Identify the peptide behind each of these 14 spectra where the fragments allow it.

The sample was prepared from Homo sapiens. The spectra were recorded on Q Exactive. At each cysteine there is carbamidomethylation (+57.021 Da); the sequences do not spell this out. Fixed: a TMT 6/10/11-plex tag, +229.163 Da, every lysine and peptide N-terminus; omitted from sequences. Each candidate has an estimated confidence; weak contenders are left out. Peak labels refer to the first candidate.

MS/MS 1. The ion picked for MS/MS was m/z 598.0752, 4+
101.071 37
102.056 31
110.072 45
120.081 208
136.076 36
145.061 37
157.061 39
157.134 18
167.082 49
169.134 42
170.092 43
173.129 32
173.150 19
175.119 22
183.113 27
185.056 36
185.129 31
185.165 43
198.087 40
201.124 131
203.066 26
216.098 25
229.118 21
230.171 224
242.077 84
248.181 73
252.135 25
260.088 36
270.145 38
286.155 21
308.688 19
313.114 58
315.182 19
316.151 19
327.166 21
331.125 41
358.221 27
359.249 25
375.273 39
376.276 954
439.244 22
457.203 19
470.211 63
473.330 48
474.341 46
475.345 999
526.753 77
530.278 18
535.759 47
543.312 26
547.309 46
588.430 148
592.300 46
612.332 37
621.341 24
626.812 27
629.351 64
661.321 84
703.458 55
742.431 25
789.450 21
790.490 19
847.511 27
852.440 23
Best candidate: no peptide assigned

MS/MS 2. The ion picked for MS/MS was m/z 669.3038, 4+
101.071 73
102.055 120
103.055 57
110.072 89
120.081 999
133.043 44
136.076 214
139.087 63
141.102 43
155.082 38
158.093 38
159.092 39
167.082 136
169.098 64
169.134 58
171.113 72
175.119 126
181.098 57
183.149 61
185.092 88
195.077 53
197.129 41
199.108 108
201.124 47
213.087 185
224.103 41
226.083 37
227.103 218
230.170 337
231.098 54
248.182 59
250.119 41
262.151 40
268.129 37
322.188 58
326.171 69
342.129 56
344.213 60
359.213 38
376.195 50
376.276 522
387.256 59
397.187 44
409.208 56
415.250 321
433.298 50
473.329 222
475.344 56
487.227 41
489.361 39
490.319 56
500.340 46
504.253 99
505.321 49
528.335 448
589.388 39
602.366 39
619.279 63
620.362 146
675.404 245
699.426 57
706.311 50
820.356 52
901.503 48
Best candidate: none found

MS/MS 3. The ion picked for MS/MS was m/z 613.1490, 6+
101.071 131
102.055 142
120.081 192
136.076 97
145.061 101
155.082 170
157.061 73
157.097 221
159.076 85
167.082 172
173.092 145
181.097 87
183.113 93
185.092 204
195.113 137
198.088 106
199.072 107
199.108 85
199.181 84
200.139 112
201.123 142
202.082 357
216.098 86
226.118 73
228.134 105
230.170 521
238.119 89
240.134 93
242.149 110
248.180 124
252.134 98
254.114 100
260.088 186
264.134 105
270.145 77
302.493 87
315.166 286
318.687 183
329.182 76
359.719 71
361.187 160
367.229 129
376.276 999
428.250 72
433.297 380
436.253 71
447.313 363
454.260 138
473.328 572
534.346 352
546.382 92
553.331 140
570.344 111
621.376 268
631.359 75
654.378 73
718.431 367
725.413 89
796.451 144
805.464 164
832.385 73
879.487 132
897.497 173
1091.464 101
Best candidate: no peptide assigned

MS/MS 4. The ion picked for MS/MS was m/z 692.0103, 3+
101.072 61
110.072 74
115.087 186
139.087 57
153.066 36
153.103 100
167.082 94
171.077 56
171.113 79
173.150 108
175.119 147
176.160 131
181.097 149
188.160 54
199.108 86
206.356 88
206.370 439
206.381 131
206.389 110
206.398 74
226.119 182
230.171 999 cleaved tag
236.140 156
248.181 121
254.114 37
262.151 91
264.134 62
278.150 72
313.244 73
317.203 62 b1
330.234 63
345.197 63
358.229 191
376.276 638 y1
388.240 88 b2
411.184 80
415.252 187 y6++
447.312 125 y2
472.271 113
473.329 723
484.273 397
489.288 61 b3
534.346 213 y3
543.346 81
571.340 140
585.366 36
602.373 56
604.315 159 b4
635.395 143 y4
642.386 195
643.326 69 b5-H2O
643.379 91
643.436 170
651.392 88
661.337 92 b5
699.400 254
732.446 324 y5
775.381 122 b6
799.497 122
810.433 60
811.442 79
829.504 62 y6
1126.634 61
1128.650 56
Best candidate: SATDGNTS[Phospho]TTPPTSAK
Probability correct: 35%
Not ruled out: SATDGNTSTT[Phospho]PPTSAK (confidence 30%); SATDGNT[Phospho]STTPPTSAK (confidence 20%); SATDGNTST[Phospho]TPPTSAK (confidence 10%)

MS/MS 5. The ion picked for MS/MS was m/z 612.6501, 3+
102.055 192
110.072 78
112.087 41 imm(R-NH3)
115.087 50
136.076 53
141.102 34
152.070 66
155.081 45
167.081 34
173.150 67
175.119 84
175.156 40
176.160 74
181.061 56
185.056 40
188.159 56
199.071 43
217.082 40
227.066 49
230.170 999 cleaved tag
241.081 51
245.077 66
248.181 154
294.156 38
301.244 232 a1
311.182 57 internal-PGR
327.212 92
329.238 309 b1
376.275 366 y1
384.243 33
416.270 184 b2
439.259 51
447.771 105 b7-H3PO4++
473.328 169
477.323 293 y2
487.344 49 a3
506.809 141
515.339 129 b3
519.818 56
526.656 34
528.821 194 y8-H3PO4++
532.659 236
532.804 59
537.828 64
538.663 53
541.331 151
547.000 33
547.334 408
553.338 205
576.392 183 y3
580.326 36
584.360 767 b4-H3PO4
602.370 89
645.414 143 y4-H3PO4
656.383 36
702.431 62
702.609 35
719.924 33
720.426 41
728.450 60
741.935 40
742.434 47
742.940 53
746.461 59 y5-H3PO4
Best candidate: VSVS[Phospho]PGRTS[Phospho]VTK
Probability correct: 85%
Not ruled out: VSVS[Phospho]PGRT[Phospho]SVTK (confidence 10%)

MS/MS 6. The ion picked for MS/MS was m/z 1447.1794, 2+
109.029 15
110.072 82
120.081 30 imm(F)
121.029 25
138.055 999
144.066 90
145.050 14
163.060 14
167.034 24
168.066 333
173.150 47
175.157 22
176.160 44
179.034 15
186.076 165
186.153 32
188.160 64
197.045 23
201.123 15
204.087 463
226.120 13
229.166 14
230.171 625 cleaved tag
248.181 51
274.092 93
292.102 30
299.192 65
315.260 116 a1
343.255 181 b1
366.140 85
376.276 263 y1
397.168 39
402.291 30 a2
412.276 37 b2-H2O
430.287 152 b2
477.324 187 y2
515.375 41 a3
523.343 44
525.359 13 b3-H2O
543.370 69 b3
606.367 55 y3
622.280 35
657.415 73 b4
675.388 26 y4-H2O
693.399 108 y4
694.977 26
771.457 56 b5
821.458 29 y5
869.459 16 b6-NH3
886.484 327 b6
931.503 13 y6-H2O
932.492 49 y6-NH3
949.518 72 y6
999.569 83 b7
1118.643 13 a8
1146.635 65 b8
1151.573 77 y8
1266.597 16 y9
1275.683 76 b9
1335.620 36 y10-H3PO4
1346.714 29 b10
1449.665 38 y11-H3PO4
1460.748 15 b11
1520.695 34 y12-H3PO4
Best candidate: LSLNNDIFEANS[Phospho]DSDQQSETK
Probability correct: 99%

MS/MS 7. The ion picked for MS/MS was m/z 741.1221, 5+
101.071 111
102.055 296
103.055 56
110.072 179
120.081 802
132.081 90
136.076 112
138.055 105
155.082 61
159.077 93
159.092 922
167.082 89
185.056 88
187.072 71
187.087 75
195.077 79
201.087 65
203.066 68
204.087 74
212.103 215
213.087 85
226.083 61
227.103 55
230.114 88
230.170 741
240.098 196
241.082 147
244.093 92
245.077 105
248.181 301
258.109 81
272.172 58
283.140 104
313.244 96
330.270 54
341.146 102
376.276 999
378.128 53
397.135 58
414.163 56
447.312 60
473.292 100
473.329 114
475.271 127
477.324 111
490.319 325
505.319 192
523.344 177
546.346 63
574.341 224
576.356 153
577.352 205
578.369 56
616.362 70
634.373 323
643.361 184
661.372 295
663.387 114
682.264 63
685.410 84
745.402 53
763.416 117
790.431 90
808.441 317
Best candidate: no reliable match

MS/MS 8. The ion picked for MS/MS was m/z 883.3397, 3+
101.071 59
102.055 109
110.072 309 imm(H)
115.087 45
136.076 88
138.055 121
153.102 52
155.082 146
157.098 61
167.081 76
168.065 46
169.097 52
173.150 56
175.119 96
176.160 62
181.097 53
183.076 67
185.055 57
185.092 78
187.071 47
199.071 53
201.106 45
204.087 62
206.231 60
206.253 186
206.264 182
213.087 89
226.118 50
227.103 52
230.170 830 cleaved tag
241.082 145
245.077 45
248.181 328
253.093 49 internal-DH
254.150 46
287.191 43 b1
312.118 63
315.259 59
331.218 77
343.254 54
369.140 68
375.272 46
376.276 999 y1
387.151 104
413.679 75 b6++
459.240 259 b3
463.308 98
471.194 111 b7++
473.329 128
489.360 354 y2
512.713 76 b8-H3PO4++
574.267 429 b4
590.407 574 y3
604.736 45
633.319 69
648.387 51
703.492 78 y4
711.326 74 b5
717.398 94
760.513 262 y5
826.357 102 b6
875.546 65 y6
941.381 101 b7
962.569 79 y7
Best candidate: GGDDHDDT[Phospho]S[Phospho]DS[Phospho]DSDGLTLK
Probability correct: 75%
Not ruled out: GGDDHDDT[Phospho]SDS[Phospho]DS[Phospho]DGLTLK (confidence 10%); GGDDHDDT[Phospho]S[Phospho]DSDS[Phospho]DGLTLK (confidence 10%)

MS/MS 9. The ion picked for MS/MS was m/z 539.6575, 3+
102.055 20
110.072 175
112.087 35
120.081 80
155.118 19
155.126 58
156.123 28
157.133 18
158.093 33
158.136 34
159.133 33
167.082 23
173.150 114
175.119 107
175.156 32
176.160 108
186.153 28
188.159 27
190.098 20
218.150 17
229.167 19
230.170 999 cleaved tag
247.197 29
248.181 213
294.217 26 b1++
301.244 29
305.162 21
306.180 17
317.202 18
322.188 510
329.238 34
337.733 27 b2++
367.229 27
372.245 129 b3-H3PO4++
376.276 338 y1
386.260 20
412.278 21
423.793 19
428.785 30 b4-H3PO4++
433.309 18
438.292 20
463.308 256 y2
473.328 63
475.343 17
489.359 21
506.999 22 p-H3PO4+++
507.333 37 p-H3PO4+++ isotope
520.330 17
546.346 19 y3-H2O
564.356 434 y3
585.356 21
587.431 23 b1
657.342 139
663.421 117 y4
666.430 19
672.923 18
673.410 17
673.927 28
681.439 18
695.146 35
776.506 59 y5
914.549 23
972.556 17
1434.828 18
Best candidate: KSS[Phospho]LVTSK
Probability correct: 95%
Not ruled out: KS[Phospho]SLVTSK (confidence 5%)

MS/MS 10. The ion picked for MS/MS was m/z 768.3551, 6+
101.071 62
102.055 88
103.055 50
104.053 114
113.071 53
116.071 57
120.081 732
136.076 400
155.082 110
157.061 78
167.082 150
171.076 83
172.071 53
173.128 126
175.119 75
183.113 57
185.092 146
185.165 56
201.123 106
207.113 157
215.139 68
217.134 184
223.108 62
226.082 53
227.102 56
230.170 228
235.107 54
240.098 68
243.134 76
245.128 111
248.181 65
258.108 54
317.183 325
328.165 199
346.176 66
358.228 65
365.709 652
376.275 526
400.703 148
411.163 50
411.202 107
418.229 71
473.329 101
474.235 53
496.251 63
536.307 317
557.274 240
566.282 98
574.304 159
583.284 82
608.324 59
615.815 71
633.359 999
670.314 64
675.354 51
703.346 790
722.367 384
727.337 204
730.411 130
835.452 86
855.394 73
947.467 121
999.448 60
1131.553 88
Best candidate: none found

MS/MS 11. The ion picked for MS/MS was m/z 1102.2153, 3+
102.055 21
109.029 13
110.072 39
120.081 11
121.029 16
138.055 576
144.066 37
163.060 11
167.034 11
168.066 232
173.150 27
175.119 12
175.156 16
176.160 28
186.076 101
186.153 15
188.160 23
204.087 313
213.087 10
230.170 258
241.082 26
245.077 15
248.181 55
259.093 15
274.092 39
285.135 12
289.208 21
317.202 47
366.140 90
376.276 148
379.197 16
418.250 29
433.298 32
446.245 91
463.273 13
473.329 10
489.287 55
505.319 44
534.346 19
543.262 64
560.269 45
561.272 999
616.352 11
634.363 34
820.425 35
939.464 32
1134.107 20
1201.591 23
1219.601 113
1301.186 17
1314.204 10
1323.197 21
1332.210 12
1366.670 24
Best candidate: unidentified

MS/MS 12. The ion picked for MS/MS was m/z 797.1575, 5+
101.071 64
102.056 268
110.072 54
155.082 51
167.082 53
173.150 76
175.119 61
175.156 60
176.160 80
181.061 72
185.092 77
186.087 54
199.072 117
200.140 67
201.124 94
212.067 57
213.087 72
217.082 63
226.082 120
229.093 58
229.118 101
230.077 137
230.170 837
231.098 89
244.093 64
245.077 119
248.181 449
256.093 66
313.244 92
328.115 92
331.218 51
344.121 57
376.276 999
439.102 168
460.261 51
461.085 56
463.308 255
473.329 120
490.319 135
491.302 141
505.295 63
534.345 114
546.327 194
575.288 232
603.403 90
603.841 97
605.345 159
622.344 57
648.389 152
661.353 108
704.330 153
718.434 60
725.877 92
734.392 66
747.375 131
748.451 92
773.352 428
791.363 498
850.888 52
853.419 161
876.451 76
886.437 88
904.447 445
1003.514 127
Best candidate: unidentified

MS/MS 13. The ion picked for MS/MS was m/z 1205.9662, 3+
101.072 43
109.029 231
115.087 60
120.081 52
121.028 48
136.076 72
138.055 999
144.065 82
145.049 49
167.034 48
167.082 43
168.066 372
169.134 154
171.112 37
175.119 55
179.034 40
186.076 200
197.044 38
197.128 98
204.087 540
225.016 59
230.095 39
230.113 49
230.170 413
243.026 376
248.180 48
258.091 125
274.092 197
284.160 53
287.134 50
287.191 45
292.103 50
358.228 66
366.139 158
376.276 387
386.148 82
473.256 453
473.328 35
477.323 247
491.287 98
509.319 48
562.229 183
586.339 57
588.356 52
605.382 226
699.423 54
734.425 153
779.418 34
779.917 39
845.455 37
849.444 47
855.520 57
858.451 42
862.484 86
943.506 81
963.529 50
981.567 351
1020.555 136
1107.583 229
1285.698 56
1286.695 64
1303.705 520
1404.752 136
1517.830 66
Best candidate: unidentified

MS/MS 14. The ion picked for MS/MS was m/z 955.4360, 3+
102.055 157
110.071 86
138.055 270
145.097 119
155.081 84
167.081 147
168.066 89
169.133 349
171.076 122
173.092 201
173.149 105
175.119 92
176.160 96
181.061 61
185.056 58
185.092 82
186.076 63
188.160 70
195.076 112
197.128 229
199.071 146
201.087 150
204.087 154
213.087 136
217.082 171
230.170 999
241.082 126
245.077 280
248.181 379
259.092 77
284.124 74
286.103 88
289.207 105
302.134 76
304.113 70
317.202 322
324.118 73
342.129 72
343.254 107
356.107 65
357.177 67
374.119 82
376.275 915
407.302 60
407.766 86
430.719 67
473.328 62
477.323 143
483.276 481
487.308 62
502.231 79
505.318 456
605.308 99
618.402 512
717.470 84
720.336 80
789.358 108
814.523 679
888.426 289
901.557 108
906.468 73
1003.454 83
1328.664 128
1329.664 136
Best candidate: no confident match